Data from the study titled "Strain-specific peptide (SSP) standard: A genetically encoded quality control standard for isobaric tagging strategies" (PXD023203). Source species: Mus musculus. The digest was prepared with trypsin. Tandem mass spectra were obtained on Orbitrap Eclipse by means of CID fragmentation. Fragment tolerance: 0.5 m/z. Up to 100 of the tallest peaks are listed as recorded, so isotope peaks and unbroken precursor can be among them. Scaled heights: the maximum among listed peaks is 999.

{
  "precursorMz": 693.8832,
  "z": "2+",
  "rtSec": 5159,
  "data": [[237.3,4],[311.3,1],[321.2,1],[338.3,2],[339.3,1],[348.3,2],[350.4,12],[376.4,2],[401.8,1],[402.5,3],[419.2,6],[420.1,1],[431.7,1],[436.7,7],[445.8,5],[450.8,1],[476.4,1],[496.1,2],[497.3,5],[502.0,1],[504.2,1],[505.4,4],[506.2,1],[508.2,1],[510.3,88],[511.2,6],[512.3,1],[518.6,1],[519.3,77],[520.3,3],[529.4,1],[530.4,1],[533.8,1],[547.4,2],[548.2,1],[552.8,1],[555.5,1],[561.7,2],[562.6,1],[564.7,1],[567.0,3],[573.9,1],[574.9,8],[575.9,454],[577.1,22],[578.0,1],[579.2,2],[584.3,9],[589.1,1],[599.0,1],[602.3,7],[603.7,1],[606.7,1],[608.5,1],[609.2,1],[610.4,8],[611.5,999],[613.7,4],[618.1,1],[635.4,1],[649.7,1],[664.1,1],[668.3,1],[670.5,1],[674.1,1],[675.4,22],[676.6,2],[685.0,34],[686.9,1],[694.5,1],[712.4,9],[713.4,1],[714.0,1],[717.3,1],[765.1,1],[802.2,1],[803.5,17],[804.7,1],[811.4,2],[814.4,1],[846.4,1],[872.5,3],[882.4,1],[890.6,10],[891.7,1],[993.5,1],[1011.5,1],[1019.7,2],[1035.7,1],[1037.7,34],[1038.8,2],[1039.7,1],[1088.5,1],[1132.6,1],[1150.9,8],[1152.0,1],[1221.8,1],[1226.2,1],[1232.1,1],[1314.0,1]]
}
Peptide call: (+304.21)-AEAVQSFLAF
Confidence: 0.90
Formula: C59[13C]7H100N12[15N]2O18
Monoisotopic mass: 1385.7516 Da
Precursor error: +0.2 ppm
Bond coverage: 2 of 9
Protein: Microsomal triglyceride transfer protein large subunit (Mttp, O08601)
Protein positions: 323-332
Species: Mus musculus
Neutral mass: 1385.752 Da
Specificity: one end was not made by the enzyme
Fragment annotation: 675.4 [b4]; 685.0 [prec-H2O++]; 1037.7 [b7]; 1038.8 [b7 13C]